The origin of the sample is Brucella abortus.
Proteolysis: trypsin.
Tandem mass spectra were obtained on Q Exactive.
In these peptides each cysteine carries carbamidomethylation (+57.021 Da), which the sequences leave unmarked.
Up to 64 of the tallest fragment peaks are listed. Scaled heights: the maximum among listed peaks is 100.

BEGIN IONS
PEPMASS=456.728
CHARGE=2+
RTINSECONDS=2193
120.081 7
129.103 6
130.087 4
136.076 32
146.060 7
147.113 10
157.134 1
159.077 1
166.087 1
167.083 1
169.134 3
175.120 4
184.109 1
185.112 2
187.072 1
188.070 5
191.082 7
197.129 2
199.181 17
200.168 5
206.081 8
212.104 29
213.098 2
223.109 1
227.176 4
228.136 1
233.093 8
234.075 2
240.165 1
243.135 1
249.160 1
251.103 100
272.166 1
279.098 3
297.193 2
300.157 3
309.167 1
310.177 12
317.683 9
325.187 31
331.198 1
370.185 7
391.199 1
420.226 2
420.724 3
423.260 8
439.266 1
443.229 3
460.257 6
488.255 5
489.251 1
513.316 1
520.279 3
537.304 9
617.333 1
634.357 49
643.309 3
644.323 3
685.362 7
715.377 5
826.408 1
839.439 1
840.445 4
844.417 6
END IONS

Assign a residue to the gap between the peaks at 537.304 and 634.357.
Observed 97.053, residue mass 97.053, matched to proline (P).

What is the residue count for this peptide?
The peptide has 7 residues.

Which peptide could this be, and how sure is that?
DYPNLYK
Conf.: firm, 99%

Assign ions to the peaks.
129.103 y1-H2O, 130.087 y1-NH3, 136.076 imm(Y), 147.113 y1, 184.109 internal PN-CO, 212.104 internal PN, 228.136 internal NL, 251.103 a2, 279.098 b2, 309.167 y5-NH3++, 310.177 y2, 317.683 y5++, 325.187 internal PNL, 391.199 internal NLY, 423.260 y3, 488.255 internal YPNL, 520.279 y4-NH3, 537.304 y4, 617.333 y5-NH3, 634.357 y5

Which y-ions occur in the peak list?
y1, y2, y3, y4 and y5.

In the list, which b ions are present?
b2.

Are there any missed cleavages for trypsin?
None present.